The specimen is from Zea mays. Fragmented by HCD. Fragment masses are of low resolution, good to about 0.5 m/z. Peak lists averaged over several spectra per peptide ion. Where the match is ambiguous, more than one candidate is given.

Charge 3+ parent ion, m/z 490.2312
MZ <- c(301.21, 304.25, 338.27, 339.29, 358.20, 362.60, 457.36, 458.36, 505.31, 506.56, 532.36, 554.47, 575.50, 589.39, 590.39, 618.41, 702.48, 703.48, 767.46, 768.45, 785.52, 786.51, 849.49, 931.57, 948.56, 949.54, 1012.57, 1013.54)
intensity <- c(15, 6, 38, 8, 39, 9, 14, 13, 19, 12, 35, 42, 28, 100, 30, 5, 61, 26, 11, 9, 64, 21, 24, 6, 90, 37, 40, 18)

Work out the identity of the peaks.
y2 at 338.27, y4 at 532.36, y5 at 589.39, y6 at 702.48, y7 at 849.49, y8 at 1012.57, y9^2 at 575.50, b4 at 457.36, b6 at 767.46, y5+i at 590.39, y6+i at 703.48, y8+i at 1013.54

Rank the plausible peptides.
{"YVGHYM[+15.9949]LGGHYR": "secure, 99%"}

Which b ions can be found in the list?
b4 and b6.